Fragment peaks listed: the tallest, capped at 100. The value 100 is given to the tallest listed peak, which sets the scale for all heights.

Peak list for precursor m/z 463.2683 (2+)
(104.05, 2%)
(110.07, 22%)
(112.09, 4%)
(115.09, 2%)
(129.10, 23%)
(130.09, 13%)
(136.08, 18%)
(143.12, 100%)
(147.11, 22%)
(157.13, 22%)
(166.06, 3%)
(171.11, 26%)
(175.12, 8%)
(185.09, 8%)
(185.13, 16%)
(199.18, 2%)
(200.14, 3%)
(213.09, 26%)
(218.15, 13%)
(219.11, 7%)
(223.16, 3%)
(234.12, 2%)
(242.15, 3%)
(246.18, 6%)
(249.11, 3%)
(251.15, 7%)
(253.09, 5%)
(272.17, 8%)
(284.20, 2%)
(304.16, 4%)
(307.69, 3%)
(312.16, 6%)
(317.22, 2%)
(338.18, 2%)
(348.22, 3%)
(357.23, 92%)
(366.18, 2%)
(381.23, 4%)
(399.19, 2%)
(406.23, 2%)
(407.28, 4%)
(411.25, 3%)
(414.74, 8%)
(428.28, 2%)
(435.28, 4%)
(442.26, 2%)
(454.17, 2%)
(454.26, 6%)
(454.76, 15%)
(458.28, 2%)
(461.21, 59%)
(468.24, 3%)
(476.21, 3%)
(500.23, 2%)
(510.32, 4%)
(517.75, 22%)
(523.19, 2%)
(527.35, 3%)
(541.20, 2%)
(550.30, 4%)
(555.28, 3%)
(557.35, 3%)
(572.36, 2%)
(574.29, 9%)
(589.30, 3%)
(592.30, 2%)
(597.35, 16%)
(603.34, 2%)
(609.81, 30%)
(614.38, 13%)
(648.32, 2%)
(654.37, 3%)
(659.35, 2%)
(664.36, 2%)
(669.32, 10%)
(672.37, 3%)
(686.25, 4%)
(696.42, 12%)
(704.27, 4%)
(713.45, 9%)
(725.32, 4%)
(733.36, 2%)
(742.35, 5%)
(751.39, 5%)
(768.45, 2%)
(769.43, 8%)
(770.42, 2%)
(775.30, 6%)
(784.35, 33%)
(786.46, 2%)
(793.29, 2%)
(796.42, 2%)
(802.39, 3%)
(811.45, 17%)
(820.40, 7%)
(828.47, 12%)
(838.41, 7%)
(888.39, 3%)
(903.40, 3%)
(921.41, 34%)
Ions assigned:
112.09  imm R-17
175.12  y1
185.09  a2
213.09  b2
272.17  y2
307.69  y5^2
312.16  b3
348.22  y6-18^2
357.23  y6^2
399.19  b4
406.23  y7-17^2
411.25  y3-17
414.74  y7^2
428.28  y3
454.26  prec-18^2
454.76  prec-17^2
510.32  y4-17
527.35  y4
597.35  y5-17
614.38  y5
696.42  y6-17
713.45  y6
811.45  y7-17
828.47  y7
Best hit: PDVSVRPR
P(correct): 99%
Modifications: none | Formula: C39H68N14O12 | Matched intensity: 30% | Bonds covered: 7 of 7 | Protein: Menaquinone reductase, iron-sulfur cluster-binding subunit (qrcC, Q72E85) | Measured neutral mass: 924.522 Da | Cleavage: one end was not made by the enzyme | Order not shown by the fragments: none

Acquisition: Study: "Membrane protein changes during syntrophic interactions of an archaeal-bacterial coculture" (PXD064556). Organisms in this study: Nitratidesulfovibrio vulgaris str. Hildenborough and Methanococcus maripaludis S2. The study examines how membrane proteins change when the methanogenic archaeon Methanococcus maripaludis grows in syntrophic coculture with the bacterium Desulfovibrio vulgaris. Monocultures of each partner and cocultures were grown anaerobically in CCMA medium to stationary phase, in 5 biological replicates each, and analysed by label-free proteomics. The sample: material: whole cells; medium: CCMA medium, anaerobic, 37 °C; time: stationary phase. The sample was digested using trypsin. Instrument = Orbitrap Exploris 480; fragmentation = HCD.